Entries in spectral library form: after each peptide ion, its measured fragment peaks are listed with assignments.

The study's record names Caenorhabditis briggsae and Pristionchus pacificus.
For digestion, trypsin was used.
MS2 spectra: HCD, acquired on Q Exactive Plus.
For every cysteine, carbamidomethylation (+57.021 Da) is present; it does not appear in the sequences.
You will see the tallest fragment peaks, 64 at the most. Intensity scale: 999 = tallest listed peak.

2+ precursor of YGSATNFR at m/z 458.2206
67.5081 / 166
67.5120 / 29
70.0658 / 69
72.0816 / 107
74.0608 / 36 [imm T]
84.0454 / 31
84.0815 / 131
86.0971 / 999
87.0560 / 40 [imm N]
88.0400 / 27
96.4683 / 39
102.0555 / 38
110.0719 / 49
120.0811 / 110 [imm F]
129.1024 / 299
130.0864 / 62
133.0432 / 174
136.0759 / 761 [imm Y]
145.0976 / 33
147.1128 / 227
155.1180 / 28
157.1336 / 30
173.0923 / 109
175.1195 / 134 [y1]
187.1439 / 84
189.0873 / 29
193.0976 / 79 [a2]
197.1288 / 194
198.1246 / 44
199.1809 / 28
201.0873 / 43
215.1394 / 37
216.1346 / 133
221.0924 / 164 [b2]
225.1234 / 118
234.1449 / 416
272.1861 / 44
286.1498 / 28
289.6219 / 68
290.1158 / 32 [b3-H2O]
293.6634 / 30
303.1780 / 183
308.1243 / 33 [b3]
310.2137 / 32
312.1544 / 30
339.1720 / 100 [y6-H2O²⁺]
346.1631 / 69
387.2021 / 35
414.2364 / 86
418.2053 / 116
422.2428 / 36
440.0458 / 32
440.2522 / 222
441.2494 / 33
449.2169 / 42 [prec-H2O²⁺]
537.2799 / 97 [y4]
578.2361 / 378
608.3176 / 77 [y5]
613.3679 / 83
691.3182 / 40
695.3480 / 173 [y6]
716.4033 / 50
734.3566 / 36 [y7-H2O]
752.3696 / 257 [y7]
Posterior probability: 99%

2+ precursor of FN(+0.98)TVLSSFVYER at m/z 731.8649
111.1695 / 50
120.0811 / 351 [imm F]
129.1028 / 44
136.0758 / 57 [imm Y]
147.1119 / 25
155.1182 / 34
173.1287 / 240 [internal TV-CO]
175.1192 / 137 [y1]
183.1137 / 45 [internal TV-H2O]
185.1653 / 60 [internal VL-CO]
201.1235 / 219 [internal TV]
211.1433 / 27
213.1600 / 66 [internal VL]
216.0984 / 31
217.0791 / 45
217.1001 / 49
228.1335 / 27
229.1176 / 27
235.1078 / 117 [a2]
263.1029 / 395 [b2]
270.1443 / 27
296.1967 / 30 [internal TVL-H2O]
298.1403 / 78 [internal N(+0.98)TV-H2O]
304.1620 / 48 [y2]
314.2072 / 49 [internal TVL]
316.1505 / 70 [internal N(+0.98)TV]
320.1247 / 39
346.1400 / 400 [b3-H2O]
364.1504 / 456 [b3]
373.1861 / 24
376.1871 / 38
391.1948 / 30
399.2009 / 30
417.2138 / 179
419.1931 / 24
429.2369 / 35 [internal N(+0.98)TVL]
435.2243 / 97 [a4]
445.2085 / 186 [b4-H2O]
459.2252 / 33
463.2193 / 111 [b4]
467.2237 / 113 [y3]
477.2310 / 29
530.2993 / 25
548.3124 / 44 [a5]
558.2916 / 52 [b5-H2O]
566.2949 / 101 [y4]
576.3051 / 37 [b5]
591.8105 / 33 [y10-H2O²⁺]
645.3257 / 26 [b6-H2O]
675.4066 / 31
680.3820 / 29
713.3618 / 123 [y5]
722.8625 / 28 [prec-H2O²⁺]
767.4103 / 43
800.3943 / 286 [y6]
838.4437 / 30
862.4755 / 25
869.4180 / 24 [y7-H2O]
887.4270 / 957 [y7]
982.4952 / 45 [y8-H2O]
1000.5108 / 999 [y8]
1099.5780 / 191 [y9]
1200.6255 / 156 [y10]
1315.6537 / 54 [y11]
Posterior probability: 99%